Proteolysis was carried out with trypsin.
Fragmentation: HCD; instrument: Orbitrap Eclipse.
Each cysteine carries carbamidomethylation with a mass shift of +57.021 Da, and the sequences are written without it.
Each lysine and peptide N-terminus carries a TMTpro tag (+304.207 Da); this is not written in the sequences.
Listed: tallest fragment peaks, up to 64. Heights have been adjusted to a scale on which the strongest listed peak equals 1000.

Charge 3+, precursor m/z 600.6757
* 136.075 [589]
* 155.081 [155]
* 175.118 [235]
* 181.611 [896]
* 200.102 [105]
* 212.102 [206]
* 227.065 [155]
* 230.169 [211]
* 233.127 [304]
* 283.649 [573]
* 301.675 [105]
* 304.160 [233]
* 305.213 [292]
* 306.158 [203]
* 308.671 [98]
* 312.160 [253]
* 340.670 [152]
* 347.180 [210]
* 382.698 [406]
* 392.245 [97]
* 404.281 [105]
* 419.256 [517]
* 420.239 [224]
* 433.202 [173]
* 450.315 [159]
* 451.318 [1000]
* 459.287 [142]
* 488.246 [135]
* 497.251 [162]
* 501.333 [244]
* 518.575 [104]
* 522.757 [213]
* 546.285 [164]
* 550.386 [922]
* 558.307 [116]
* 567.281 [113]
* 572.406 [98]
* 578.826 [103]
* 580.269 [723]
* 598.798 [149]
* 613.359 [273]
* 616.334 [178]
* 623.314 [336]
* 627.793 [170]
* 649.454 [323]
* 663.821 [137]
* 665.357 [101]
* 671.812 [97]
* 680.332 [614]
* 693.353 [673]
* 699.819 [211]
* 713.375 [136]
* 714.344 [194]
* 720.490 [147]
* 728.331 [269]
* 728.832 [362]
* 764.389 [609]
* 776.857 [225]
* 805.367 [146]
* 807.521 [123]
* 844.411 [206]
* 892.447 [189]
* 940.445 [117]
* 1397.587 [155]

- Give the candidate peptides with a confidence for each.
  {"N[Deamidated]CIAQTSAVVK": "99%"}

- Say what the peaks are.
  305.213 whole tag | 392.245 a1+ | 420.239 b1+ | 451.318 y1+ | 550.386 y2+ | 580.269 b2+ | 649.454 y3+ | 665.357 a3+ | 693.353 b3+ | 720.490 y4+ | 764.389 b4+ | 807.521 y5+ | 892.447 b5+

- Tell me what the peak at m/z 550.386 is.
  It is y2+ at m/z 550.386: the last 2 residues (VK), charge 1+.

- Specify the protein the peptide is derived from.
  Protein MIX23 (MIX23, Q4VC31), residues 73 to 83.

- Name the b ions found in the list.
  b1, b2, b3, b4 and b5.

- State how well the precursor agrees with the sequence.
  Referenced to the computed m/z of 600.6775, the error is -3.1 ppm.